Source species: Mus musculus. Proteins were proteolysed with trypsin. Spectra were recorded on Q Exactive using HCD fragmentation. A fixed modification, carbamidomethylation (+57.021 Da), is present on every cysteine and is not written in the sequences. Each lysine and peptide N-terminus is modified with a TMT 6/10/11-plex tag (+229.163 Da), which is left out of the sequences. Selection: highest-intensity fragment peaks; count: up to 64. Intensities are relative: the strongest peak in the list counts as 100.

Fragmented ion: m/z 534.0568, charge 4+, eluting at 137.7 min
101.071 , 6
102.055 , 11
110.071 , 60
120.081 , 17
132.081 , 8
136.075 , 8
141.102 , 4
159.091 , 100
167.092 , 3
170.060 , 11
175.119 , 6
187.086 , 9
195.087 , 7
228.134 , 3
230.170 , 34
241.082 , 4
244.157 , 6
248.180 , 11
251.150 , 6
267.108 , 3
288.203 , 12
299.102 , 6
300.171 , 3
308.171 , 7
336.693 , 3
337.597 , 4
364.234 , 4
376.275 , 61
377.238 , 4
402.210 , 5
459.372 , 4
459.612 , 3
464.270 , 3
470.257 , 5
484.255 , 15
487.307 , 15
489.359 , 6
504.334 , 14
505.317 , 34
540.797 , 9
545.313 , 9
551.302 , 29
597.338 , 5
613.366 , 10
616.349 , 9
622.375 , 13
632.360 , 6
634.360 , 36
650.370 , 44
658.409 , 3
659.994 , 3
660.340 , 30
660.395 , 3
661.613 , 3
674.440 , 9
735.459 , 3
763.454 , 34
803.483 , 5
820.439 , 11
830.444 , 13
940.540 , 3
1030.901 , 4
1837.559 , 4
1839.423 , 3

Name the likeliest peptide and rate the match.
SIDDIGHLIHEGLQK
Probability correct: 0.99

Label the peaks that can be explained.
  101.071 Q immonium
  102.055 E immonium
  110.071 H immonium
  230.170 cleaved tag
  244.157 y2-NH3(2+)
  308.171 internal IGH
  364.234 internal HLI
  376.275 y1
  484.255 b7(2+)
  487.307 y2-NH3
  504.334 y2
  540.797 b8(2+)
  545.313 b3
  597.338 b9(2+)
  660.340 b4
  674.440 y4
  803.483 y5
  830.444 b6
  940.540 y6

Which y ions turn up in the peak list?
y1, y2, y4, y5 and y6.